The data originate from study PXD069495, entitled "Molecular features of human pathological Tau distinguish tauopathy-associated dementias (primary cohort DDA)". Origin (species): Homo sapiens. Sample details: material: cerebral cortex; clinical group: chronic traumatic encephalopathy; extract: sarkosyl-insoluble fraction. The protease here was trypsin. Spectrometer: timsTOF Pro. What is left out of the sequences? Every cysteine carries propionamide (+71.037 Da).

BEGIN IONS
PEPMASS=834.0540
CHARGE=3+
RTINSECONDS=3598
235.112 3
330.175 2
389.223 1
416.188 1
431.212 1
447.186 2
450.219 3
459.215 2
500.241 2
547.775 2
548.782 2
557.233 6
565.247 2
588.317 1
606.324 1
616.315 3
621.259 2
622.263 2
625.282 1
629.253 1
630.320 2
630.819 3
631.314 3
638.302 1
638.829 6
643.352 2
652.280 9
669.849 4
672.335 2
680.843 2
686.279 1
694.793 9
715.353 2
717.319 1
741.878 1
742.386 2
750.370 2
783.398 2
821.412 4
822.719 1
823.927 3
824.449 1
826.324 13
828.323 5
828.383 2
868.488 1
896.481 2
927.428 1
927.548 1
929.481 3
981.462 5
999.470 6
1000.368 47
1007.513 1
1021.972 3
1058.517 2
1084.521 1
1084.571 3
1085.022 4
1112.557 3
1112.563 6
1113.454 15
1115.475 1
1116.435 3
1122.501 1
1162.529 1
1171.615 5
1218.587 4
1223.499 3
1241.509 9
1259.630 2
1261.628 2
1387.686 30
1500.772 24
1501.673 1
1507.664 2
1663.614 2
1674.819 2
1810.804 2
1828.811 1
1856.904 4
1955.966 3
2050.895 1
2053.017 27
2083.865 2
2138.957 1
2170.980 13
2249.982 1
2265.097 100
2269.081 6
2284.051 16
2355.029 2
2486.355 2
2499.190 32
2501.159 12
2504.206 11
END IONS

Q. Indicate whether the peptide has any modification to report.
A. No.

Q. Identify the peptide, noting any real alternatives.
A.
* SEIEGRPETIFQLCCSDSESK (confidence 99%)

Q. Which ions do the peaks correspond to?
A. 431.212 [a(4)], 450.219 [y(4)], 459.215 [b(4)], 500.241 [b(9)^2], 547.775 [b(10)-18^2], 557.233 [y(9)^2], 565.247 [y(5)], 621.259 [y(10)^2], 630.320 [b(11)^2], 630.819 [b(11)^2 iso1], 652.280 [y(6)], 672.335 [b(6)], 686.279 [y(11)-17^2], 694.793 [y(11)^2], 741.878 [b(13)-18^2], 742.386 [b(13)-17^2], 826.324 [y(7)], 828.383 [precursor-17^3], 981.462 [b(9)-18], 999.470 [b(9)], 1000.368 [y(8)], 1084.571 [a(10)], 1112.557 [b(10)], 1113.454 [y(9)], 1223.499 [y(10)-18], 1241.509 [y(10)], 1259.630 [b(11)], 1387.686 [b(12)], 1500.772 [b(13)], 1501.673 [y(12)], 1674.819 [b(14)], 1810.804 [y(15)-18], 1828.811 [y(15)], 2050.895 [b(17)], 2170.980 [y(18)], 2249.982 [b(19)-17], 2284.051 [y(19)]

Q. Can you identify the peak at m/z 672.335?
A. For m/z 672.335, the assignment is b(6): the first 6 residues (SEIEGR), charge 1+.

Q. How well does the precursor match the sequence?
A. theoretical_mz=834.0492; error=+5.8 ppm.

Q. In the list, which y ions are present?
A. y4, y5, y6, y7, y8, y9, y10, y11, y12, y15, y18 and y19.